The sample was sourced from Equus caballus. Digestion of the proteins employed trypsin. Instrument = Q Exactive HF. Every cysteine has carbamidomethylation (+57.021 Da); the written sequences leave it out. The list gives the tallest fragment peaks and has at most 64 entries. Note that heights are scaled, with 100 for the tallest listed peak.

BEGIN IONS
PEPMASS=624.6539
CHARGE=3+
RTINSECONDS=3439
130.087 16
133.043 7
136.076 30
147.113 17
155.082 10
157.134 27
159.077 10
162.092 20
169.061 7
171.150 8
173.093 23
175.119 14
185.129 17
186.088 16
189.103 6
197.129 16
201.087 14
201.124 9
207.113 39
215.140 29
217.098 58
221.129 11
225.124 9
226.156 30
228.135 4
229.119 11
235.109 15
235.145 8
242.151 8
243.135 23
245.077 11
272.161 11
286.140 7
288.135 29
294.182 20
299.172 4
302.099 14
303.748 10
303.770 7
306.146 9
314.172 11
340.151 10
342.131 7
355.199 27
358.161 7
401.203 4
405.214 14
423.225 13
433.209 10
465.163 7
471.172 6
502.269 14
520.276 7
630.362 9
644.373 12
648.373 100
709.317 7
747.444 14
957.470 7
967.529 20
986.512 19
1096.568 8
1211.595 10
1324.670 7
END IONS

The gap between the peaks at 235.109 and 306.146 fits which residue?
The peaks are 71.037 apart, matching alanine (A) with residue mass 71.037.

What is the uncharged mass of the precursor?
1870.940 Da, where the mass equals 3 times (m/z − 1.00728).

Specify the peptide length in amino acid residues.
16 amino acid residues.

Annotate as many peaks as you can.
ion	m/z
y(1)-NH3	130.087
imm(Y)	136.076
y(1)	147.113
int(AL-CO)	157.134
int(SA)	159.077
int(AL)	185.129
int(VP)	197.129
int(LD-CO)	201.124
a(2)	207.113
int(LE-CO)	215.140
b(2)-H2O	217.098
int(LE-H2O)	225.124
int(PK)	226.156
int(LD)	229.119
b(2)	235.109
int(LE)	243.135
int(DE)	245.077
int(SAL)	272.161
b(3)-H2O	288.135
y(2)	294.182
int(DEG)	302.099
b(3)	306.146
int(ALE)	314.172
int(ELD-H2O)	340.151
int(PKE)	355.199
int(ELD)	358.161
int(SALE)	401.203
y(3)-H2O	405.214
y(3)	423.225
int(DEGY)	465.163
int(PKEF)	502.269
y(5)-H2O	630.362
y(5)	648.373
y(6)	747.444
y(8)	967.529
y(9)	1096.568
y(10)	1211.595

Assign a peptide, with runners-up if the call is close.
FSALELDEGYVPKEFK (very strong)

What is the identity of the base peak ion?
m/z 648.373 corresponds to y(5), i.e. the last 5 residues (PKEFK), charge 1+.